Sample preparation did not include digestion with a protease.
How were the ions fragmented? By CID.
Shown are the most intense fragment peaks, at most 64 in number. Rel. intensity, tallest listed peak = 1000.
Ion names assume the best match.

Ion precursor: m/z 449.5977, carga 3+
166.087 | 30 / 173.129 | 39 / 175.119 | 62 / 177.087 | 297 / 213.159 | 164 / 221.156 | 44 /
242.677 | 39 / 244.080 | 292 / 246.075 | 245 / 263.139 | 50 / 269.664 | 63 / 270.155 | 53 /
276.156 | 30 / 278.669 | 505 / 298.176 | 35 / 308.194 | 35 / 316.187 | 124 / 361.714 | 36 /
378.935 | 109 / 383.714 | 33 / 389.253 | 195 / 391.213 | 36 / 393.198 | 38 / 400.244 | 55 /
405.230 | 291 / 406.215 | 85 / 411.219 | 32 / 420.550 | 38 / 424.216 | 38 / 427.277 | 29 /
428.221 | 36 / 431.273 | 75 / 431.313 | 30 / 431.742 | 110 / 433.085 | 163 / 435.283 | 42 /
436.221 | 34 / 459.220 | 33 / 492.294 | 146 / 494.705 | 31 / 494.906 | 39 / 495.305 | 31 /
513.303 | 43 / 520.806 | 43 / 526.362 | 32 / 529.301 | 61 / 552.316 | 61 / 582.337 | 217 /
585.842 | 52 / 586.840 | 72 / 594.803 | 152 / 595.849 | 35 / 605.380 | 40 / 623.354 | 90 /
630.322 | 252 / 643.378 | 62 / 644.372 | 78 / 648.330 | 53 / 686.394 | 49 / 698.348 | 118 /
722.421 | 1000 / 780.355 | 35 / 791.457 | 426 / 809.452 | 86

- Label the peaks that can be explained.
  175.12 y1 +R | 492.29 y4 +GIF | 605.38 y5 +I | 791.46 y6 +W | 595.85 y9++ +RKD | 221.16 b3++ +RRK | 278.67 b4++ +D | 513.30 b8++ | 586.84 b9++ +F | 269.66 b4-H2O++ | 270.16 b4-NH3++

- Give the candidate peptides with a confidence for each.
  RRKDWIGIFR 0.99

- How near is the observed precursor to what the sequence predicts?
  By calculation the m/z is 449.5983, which means an error of -1.4 ppm.